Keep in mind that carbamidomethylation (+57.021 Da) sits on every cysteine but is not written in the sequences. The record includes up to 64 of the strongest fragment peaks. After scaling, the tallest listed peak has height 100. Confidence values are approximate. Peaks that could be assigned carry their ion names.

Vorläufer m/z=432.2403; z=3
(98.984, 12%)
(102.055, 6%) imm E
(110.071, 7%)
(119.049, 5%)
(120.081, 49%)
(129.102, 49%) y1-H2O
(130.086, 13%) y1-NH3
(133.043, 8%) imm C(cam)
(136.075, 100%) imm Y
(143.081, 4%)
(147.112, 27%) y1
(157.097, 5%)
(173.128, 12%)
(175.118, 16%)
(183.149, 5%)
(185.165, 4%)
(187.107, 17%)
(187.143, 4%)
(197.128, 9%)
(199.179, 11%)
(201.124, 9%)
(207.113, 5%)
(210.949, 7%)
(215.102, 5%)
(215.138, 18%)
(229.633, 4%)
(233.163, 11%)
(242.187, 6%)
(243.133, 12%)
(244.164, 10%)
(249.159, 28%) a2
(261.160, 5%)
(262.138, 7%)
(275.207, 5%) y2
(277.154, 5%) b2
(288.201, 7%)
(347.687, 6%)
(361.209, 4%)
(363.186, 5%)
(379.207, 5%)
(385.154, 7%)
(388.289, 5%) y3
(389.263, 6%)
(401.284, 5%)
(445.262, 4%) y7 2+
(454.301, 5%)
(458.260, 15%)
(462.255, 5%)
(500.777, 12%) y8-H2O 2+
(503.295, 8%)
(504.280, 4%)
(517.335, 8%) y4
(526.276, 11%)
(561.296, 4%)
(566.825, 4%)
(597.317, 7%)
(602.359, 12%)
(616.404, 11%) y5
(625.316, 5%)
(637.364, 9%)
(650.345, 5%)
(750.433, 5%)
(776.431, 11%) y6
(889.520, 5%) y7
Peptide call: YLELCVELKK
Confidence: 99%
Modifications: only the fixed ones
Chemical formula: C59H99N13O17S
Theoretical neutral mass: 1293.7003 Da
Intensity explained: 43%
Bond coverage: 8 of 9
Source protein: Eukaryotic translation initiation factor 3 subunit A (100116055, A0A7M7GFH7)
Protein positions: 56-65
Protein's organism: Nasonia vitripennis

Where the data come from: organism=Nasonia vitripennis. The proteins had been digested by trypsin. Instrument = Q Exactive HF.